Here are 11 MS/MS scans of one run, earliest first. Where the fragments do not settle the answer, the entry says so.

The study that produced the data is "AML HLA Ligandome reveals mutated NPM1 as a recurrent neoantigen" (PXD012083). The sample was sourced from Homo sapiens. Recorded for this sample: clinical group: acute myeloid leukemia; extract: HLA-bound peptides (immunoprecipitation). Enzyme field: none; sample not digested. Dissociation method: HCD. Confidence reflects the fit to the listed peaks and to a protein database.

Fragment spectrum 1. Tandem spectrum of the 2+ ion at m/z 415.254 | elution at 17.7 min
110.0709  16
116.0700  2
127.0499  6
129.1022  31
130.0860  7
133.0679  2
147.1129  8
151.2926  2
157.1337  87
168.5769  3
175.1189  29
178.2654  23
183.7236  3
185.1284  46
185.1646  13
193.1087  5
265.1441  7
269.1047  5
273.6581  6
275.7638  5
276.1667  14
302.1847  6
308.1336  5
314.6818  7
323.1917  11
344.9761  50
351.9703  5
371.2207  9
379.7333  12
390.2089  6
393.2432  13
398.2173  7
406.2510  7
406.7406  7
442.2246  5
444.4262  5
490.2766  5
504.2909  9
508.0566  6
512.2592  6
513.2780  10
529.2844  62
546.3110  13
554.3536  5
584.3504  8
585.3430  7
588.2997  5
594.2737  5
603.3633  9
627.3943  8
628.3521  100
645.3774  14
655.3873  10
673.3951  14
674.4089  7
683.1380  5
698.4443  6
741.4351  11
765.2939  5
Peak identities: y1 175.1189, y4 390.2089, y5 546.3110, y5(2+) 273.6581, y6 645.3774, y6(2+) 323.1917, y7(2+) 379.7333, b2 185.1284, b6 584.3504, b7 655.3873, y5-17 529.2844, y5-17(2+) 265.1441, y6-17 628.3521, y6-17(2+) 314.6818, y7-17 741.4351, y7-17(2+) 371.2207, a2 157.1337, a7 627.3943, prec-18(2+) 406.2510, prec-17(2+) 406.7406
Best hit: AIVRSGAR - strong
PTMs: none
Bond coverage: 6 of 7
Source protein: Rabankyrin-5 (ANKFY1, Q9P2R3)

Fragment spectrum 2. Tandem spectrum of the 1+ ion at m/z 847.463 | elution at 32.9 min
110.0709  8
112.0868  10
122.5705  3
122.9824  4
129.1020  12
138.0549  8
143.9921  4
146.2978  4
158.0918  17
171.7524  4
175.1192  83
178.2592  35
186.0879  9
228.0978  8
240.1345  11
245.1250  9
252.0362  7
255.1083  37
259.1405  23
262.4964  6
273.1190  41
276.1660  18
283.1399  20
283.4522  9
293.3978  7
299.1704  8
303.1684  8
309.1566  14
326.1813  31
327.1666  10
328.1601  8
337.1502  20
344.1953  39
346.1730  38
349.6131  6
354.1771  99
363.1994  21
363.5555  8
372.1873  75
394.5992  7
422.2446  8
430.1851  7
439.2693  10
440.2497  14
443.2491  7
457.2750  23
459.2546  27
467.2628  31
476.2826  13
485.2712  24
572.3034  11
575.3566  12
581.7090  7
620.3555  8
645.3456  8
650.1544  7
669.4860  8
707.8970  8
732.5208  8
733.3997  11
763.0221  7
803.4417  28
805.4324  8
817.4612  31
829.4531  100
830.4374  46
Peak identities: y1 175.1192, y2 276.1660, y3 363.1994, y4 476.2826, y5 575.3566, b3 186.0879, b4 273.1190, b5 372.1873, b6 485.2712, b7 572.3034, y4-17 459.2546, b4-18 255.1083, b5-18 354.1771, b6-18 467.2628, a3 158.0918, a4 245.1250, a5 344.1953, a6 457.2750, prec-18 829.4531, prec-17 830.4374, immonium R-17 112.0868
Best hit: GGASVISTR - strong
PTMs: none
Bond coverage: 6 of 8
Source protein: SUN domain-containing protein 2 (SUN2, Q9UH99)

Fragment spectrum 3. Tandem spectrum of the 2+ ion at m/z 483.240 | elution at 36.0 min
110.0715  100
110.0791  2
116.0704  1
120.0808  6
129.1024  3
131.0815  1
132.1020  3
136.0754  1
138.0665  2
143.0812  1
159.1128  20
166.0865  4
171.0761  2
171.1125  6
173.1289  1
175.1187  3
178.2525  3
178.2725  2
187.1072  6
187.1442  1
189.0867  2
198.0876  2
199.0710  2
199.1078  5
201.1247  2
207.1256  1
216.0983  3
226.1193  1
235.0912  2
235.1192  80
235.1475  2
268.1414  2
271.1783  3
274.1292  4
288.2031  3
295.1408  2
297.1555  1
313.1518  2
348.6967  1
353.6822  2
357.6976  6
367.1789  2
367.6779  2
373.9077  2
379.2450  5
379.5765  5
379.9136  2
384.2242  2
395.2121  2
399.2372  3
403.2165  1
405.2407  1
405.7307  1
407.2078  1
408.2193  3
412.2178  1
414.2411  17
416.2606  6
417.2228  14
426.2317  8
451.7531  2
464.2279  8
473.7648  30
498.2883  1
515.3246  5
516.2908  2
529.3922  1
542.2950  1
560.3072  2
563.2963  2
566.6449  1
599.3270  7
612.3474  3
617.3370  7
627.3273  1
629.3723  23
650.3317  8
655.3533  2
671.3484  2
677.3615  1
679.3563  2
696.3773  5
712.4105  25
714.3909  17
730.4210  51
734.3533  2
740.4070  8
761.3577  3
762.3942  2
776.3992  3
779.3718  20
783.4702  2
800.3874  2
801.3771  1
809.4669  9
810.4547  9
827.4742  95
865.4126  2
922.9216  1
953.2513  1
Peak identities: y1 175.1187, y3 407.2078, y4 464.2279, y5 563.2963, y6 650.3317, y7 779.3718, b2 187.1072, y7-18 761.3577, a2 159.1128
Best hit: SVESVGTMR - strong
PTMs: none
Bond coverage: 6 of 8
Source protein: Serine/threonine-protein kinase 3 (STK3, Q13188)

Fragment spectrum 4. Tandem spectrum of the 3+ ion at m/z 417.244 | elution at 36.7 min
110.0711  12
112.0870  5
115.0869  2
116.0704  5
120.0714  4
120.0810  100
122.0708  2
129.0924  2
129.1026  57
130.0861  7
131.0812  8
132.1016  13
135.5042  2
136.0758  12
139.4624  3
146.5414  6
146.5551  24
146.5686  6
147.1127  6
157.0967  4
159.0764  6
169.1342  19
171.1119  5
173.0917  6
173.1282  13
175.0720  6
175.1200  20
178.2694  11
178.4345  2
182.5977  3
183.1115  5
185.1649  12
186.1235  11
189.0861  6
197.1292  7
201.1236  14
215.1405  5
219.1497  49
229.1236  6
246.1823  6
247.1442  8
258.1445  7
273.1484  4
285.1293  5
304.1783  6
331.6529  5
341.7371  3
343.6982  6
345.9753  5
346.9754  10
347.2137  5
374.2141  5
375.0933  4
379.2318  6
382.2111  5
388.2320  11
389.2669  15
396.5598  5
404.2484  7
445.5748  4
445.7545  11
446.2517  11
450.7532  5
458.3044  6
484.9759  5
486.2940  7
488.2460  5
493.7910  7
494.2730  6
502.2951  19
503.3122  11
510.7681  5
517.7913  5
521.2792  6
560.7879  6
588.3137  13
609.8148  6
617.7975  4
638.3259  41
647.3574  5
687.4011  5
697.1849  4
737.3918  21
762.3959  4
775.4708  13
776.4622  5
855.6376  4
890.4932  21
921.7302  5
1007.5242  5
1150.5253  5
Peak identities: y1 147.1127, y3 404.2484, y4 503.3122, y7 775.4708, y7(2+) 388.2320, y8 890.4932, y8(2+) 445.7545, y9(2+) 502.2951, b2 247.1442, y1-18 129.1026, y1-17 130.0861, y2-18 258.1445, y4-17 486.2940, y7-18(2+) 379.2318, a2 219.1497, immonium F 120.0810, y8(2+)+i 446.2517
Best hit: FVIDSGKVKEK - very strong
PTMs: none
Bond coverage: 6 of 10
Source protein: 3'-5' RNA helicase YTHDC2 (YTHDC2, Q9H6S0)

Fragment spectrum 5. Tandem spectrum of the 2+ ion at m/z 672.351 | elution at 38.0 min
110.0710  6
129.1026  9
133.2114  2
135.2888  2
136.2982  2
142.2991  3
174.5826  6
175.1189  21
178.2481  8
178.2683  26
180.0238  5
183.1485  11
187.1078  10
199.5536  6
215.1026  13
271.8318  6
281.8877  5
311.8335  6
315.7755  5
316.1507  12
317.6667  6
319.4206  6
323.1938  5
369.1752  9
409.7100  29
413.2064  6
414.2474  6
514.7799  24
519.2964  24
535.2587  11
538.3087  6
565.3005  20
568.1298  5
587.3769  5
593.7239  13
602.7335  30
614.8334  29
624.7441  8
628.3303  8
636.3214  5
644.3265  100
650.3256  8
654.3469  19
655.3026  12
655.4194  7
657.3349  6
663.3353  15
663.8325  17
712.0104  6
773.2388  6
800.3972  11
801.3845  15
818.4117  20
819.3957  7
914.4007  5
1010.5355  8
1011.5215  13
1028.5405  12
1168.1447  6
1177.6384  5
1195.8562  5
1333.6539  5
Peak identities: y1 175.1189, y4 519.2964, y7 818.4117, y7(2+) 409.7100, y9 1028.5405, y9(2+) 514.7799, y10(2+) 565.3005, y11(2+) 614.8334, b2 215.1026, b3 316.1507, b4 413.2064, y7-18 800.3972, y7-17 801.3845, y9-18 1010.5355, y9-17 1011.5215, a2 187.1078, prec-18(2+) 663.3353, prec-17(2+) 663.8325
Best hit: DVTPIPSDSTRR - very strong
PTMs: none
Bond coverage: 7 of 11
Source protein: Small ribosomal subunit protein uS11 (RPS14, P62263)

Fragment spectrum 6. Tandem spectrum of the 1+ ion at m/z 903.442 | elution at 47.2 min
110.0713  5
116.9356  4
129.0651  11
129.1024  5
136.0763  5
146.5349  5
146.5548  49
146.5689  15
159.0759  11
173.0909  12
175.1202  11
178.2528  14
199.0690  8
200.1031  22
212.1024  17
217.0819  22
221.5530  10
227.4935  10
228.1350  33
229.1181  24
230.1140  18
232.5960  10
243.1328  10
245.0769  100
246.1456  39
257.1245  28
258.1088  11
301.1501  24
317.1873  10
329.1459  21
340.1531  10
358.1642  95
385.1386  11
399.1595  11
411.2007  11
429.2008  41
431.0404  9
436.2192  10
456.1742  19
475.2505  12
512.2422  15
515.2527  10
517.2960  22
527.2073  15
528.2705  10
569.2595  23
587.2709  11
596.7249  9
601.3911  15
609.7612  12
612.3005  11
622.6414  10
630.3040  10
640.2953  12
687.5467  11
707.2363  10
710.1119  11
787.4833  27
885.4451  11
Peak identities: y2 246.1456, y3 317.1873, y5 475.2505, b2 245.0769, b3 358.1642, b4 429.2008, b6 587.2709, y2-18 228.1350, y6-18 528.2705, b5-18 512.2422, b6-18 569.2595, b7-18 640.2953, a2 217.0819, prec-18 885.4451, internal-ATG-18 212.1024, internal-ATG 230.1140, internal-GAQ 257.1245, internal-ATGA 301.1501
Best hit: DEIATGAQV - strong
PTMs: none
Bond coverage: 5 of 8
Source protein: Protein mono-ADP-ribosyltransferase PARP8 (PARP8, Q8N3A8)

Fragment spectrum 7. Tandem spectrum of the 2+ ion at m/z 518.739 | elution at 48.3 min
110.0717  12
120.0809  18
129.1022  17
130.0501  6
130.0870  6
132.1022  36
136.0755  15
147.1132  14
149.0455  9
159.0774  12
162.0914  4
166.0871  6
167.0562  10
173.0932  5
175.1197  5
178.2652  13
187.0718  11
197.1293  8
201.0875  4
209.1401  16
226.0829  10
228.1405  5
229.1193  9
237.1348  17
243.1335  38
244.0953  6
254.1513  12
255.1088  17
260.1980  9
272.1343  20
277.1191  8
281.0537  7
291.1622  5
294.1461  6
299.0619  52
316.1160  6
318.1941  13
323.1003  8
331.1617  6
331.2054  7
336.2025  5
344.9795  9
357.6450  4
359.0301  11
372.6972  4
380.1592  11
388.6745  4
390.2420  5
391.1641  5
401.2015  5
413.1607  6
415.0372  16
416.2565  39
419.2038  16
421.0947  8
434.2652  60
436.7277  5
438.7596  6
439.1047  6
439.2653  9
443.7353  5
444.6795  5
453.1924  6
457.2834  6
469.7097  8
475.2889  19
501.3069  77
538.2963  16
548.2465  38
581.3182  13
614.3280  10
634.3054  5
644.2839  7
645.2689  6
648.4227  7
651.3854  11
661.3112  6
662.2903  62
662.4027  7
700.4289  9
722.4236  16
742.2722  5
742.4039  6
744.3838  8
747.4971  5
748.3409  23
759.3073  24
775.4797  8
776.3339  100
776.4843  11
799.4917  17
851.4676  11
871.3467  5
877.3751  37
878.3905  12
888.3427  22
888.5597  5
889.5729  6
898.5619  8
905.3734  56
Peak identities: y1 132.1022, b2 272.1343, b3 419.2038, b4 548.2465, b5 662.2903, b6 776.3339, b6(2+) 388.6745, b7 905.3734, b7(2+) 453.1924, y2-18 243.1335, b2-17 255.1088, b5-18 644.2839, b5-17 645.2689, b6-17 759.3073, b6-17(2+) 380.1592, b7-17 888.3427, b7-17(2+) 444.6795, a6 748.3409, a7 877.3751, internal-FEN 391.1641, immonium F 120.0809
Best hit: DRFENNEL - strong
PTMs: none
Bond coverage: 6 of 7
Source protein: Protein diaphanous homolog 1 (DIAPH1, O60610)

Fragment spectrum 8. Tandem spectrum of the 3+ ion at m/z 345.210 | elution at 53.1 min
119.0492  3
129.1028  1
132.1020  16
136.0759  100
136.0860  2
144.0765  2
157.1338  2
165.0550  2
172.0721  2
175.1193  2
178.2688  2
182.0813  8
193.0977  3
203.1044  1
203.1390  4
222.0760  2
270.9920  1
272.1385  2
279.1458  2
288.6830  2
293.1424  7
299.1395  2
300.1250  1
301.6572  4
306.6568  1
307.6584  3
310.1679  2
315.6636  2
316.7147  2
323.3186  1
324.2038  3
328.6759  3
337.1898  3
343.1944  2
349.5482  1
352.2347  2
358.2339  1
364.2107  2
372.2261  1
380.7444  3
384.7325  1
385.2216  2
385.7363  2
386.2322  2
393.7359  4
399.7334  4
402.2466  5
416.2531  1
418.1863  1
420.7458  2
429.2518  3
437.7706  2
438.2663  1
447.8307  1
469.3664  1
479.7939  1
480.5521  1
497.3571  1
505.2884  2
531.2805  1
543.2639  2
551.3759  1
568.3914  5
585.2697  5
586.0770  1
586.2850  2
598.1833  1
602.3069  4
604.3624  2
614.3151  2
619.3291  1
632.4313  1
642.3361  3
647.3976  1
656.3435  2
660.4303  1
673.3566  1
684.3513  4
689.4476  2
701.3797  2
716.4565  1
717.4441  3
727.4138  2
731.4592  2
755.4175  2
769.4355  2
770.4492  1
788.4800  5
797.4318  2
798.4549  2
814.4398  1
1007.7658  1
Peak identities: y1 132.1020, y2 203.1390, b2 272.1385, b3 385.2216, b5 619.3291, b5(2+) 310.1679, b7(2+) 416.2531, b5-17 602.3069, b5-17(2+) 301.6572, b6-17 701.3797
Best hit: RDIPHVLAL - moderate

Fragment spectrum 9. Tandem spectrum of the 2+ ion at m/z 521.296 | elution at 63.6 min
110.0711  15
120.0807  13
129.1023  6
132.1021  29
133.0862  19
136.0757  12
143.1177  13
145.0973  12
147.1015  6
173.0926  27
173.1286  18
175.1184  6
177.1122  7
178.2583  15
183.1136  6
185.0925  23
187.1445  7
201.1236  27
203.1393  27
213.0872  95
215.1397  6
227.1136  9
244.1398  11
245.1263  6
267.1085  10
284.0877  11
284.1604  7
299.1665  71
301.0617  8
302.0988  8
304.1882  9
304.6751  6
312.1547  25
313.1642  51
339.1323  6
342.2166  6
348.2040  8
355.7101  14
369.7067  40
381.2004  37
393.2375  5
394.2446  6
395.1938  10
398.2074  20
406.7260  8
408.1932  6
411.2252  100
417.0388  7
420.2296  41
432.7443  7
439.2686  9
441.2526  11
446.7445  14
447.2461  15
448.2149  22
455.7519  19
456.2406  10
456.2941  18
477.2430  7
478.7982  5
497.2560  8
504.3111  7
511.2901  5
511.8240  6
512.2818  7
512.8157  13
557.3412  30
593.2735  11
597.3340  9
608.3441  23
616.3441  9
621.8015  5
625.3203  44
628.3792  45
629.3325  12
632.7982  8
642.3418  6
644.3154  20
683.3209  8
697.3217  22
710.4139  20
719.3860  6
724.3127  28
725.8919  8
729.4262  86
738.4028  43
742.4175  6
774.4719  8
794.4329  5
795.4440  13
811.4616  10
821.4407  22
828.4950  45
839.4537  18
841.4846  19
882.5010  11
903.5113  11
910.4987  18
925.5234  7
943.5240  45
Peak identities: no assignments
Best hit: unidentified

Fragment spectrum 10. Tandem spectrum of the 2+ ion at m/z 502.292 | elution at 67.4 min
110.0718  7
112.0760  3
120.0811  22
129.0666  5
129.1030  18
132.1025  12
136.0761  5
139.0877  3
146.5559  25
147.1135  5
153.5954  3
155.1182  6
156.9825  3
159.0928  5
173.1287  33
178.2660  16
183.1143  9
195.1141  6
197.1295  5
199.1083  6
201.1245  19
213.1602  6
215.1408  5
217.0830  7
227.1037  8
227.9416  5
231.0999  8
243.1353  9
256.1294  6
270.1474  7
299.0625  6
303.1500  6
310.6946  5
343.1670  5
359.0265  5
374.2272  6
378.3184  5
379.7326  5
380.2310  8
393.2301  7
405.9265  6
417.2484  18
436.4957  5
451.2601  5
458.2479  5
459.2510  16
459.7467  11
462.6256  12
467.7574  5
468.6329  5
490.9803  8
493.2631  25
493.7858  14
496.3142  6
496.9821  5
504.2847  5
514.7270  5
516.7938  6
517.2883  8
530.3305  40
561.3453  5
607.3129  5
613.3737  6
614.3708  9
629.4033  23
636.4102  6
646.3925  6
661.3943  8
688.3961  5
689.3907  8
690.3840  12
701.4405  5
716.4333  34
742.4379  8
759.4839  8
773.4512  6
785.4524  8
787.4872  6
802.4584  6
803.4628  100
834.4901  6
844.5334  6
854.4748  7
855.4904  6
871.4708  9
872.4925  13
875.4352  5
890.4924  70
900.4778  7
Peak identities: y1 132.1025, y3 417.2484, y4 530.3305, y5 629.4033, y6 716.4333, y7 803.4628, y8 890.4924, b2 201.1245, b8 872.4925, y2-18 243.1353, y7-18 785.4524, y7-18(2+) 393.2301, b2-18 183.1143, b3-18 270.1474, b8-18 854.4748, a2 173.1287, prec-17(2+) 493.7858, internal-VI 213.1602
Best hit: LSSSVIREL - very strong
PTMs: none
Bond coverage: 7 of 8
Source protein: Neuroguidin (NGDN, Q8NEJ9)

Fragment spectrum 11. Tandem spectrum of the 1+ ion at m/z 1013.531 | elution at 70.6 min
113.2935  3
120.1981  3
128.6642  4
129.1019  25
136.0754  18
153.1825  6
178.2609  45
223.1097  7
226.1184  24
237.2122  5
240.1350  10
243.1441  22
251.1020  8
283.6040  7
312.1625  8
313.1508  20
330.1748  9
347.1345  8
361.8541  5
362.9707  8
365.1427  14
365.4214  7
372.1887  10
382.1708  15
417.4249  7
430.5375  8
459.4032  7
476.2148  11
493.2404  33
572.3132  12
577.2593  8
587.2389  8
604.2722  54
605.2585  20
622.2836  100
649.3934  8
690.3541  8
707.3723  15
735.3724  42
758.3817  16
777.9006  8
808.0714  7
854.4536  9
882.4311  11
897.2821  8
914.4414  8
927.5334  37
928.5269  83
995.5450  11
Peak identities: y5 649.3934, b2 251.1020, b3 365.1427, b4 493.2404, b5 622.2836, b6 735.3724, b7 882.4311, b4-17 476.2148, b5-18 604.2722, b5-17 605.2585, a2 223.1097, a6 707.3723, internal-SNK 330.1748, internal-NKE 372.1887, immonium Y 136.0754
Best hit: YSNKEIFL - strong
PTMs: none
Bond coverage: 6 of 7